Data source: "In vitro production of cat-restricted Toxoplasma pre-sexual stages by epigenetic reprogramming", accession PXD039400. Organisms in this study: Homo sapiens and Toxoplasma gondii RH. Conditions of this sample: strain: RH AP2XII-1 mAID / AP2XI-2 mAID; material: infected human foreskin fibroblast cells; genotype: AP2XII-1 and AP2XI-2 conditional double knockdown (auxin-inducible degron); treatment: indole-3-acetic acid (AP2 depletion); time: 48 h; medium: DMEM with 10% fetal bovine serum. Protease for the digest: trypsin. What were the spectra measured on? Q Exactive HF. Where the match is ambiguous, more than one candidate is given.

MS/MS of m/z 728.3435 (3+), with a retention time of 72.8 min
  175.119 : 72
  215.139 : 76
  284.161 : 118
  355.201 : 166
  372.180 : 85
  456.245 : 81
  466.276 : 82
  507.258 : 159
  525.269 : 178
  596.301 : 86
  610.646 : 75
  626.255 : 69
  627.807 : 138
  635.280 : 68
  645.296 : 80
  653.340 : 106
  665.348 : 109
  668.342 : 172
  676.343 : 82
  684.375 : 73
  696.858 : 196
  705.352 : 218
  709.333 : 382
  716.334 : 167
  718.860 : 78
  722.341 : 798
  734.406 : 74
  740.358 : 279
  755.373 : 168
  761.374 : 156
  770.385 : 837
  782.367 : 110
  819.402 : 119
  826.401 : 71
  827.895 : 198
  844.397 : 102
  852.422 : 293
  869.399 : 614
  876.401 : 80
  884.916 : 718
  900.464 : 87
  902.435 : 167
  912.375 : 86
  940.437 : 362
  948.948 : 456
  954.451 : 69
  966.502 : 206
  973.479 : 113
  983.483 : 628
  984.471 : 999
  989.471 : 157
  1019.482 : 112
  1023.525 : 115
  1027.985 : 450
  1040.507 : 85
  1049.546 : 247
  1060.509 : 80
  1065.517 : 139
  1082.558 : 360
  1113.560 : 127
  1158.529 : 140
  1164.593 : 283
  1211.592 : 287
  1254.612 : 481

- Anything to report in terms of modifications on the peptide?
  The answer is no.

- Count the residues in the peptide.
  A total of 20 residues.

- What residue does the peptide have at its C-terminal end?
  Arginine, written R.

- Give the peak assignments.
  y1 +R 175.12 | y6 668.34 | y7 +S 755.37 | y8 +F 902.44 | y9 +S 989.47 | y10 +A 1060.51 | y12 +PP 1254.61 | y12(2+) 627.81 | y14(2+) +ER 770.39 | y15(2+) +D 827.90 | y16(2+) +N 884.92 | y17(2+) +Q 948.95 | y18(2+) +A 984.47 | y19(2+) +S 1027.99 | y13-18(2+) 696.86 | y14-18(2+) 761.37 | y16-17(2+) 876.40 | y17-17(2+) 940.44 | y19-17(2+) 1019.48 | b6-18 626.26 | b8-17 912.38 | prec-18(3+) 722.34

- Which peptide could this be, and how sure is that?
  QSAQNDERPPASFSSFTSAR
Reliability: 0.99
Likely interfering peptide: ELEVLSEQYSQK, 2+, precursor 726.87. Ions: b3 372.18 | y4 525.27 | y6 782.37 | y7 869.40